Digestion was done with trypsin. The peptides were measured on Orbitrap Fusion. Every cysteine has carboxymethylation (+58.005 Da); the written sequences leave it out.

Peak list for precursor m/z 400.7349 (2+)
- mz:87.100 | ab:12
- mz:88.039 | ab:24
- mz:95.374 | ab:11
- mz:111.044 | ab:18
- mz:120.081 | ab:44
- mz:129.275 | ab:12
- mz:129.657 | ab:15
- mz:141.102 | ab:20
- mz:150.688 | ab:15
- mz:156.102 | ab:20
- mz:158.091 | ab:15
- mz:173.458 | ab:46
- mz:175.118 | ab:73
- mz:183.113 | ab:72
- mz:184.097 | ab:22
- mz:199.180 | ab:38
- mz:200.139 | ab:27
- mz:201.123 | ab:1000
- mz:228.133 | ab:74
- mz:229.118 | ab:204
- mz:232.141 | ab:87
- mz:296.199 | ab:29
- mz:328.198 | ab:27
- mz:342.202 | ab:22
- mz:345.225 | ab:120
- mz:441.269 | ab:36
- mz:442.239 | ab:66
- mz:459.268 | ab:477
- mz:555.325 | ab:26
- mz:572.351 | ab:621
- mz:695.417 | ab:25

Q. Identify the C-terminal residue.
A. Arginine, i.e. R.

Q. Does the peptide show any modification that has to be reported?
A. No, there is none to report.

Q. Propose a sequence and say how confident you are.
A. DLLNIGR (0.99)

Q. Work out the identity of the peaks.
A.
88.039	a1
158.091	y1-NH3
175.118	y1
200.139	int. LN-CO
201.123	a2
228.133	int. LN
229.118	b2
232.141	y2
328.198	y3-NH3
342.202	b3
345.225	y3
442.239	y4-NH3
459.268	y4
555.325	y5-NH3
572.351	y5